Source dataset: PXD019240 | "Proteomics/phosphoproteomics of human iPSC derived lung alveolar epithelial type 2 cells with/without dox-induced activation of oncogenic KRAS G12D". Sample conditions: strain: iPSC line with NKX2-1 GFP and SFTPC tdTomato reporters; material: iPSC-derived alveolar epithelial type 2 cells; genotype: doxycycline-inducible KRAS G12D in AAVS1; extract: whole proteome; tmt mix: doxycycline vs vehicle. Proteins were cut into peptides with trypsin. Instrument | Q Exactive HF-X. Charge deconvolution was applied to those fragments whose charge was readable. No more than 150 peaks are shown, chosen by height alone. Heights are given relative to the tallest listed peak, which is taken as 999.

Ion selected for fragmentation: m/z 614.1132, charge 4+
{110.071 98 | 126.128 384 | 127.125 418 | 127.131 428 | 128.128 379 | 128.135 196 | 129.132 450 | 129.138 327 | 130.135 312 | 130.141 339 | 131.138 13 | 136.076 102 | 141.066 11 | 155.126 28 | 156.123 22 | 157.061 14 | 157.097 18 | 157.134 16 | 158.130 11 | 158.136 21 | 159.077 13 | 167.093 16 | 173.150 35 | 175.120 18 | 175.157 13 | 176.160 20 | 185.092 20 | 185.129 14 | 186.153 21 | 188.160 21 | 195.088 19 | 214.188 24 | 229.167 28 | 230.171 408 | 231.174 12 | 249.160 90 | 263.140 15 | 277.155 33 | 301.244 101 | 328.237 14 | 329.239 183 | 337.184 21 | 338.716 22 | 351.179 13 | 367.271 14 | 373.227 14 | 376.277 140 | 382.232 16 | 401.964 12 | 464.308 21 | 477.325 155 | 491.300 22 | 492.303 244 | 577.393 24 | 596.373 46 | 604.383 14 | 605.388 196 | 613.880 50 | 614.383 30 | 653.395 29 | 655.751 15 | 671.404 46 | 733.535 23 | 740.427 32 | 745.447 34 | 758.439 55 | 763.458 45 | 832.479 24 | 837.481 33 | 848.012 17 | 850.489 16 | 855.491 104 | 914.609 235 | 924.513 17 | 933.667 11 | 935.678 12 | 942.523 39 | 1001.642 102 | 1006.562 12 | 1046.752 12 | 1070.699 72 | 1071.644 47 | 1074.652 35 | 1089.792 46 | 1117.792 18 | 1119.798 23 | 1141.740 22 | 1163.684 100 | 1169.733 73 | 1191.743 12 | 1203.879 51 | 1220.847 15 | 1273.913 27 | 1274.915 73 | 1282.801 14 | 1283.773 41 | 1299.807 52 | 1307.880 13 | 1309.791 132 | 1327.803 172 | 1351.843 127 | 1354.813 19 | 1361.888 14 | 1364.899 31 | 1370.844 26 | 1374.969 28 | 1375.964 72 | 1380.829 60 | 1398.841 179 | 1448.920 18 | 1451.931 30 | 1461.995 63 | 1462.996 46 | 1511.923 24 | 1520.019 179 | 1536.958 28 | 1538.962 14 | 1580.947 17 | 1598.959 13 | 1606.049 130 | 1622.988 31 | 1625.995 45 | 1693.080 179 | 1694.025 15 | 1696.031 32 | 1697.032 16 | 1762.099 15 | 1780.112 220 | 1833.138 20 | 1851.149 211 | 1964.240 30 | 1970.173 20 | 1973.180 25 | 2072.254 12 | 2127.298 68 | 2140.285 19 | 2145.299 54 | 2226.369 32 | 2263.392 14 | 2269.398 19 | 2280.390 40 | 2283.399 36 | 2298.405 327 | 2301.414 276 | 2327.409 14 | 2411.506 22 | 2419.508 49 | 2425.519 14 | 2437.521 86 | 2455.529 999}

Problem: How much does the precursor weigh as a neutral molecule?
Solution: The calculation (m/z − 1.00728) × 4 returns 2452.424 Da.

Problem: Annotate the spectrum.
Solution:
| m/z | ion |
|---|---|
| 110.071 | immonium H |
| 126.128 | reporter ion |
| 127.125 | reporter ion |
| 127.131 | reporter ion |
| 128.128 | reporter ion |
| 128.135 | reporter ion |
| 129.132 | reporter ion |
| 129.138 | reporter ion |
| 130.135 | reporter ion |
| 130.141 | reporter ion |
| 131.138 | reporter ion |
| 230.171 | intact tag |
| 231.174 | intact tag isotope |
| 301.244 | a1 |
| 329.239 | b1 |
| 376.277 | y1 |
| 477.325 | y2 |
| 596.373 | y3-H2O |
| 653.395 | y4-H2O |
| 671.404 | y4 |
| 740.427 | y5-H2O |
| 758.439 | y5 |
| 837.481 | y6-H2O |
| 855.491 | y6 |
| 914.609 | b4 |
| 924.513 | y7-H2O |
| 942.523 | y7 |
| 1001.642 | b5 |
| 1141.740 | a7 |
| 1169.733 | b7 |
| 1299.807 | a9 |
| 1309.791 | b9-H2O |
| 1327.803 | b9 |
| 1370.844 | a10 |
| 1380.829 | b10-H2O |
| 1398.841 | b10 |
| 1511.923 | b11 |
| 1580.947 | b12-H2O |
| 1598.959 | b12 |

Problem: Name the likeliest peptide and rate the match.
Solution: [+229.1629]-VK[+229.1629]LDSPAGTALSPSGHTK[+229.1629] (confident)

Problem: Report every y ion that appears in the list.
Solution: y1, y2, y4, y5, y6 and y7.

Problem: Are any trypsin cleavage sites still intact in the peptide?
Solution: 1: after K2.

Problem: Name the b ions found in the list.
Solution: b1, b4, b5, b7, b9, b10, b11 and b12.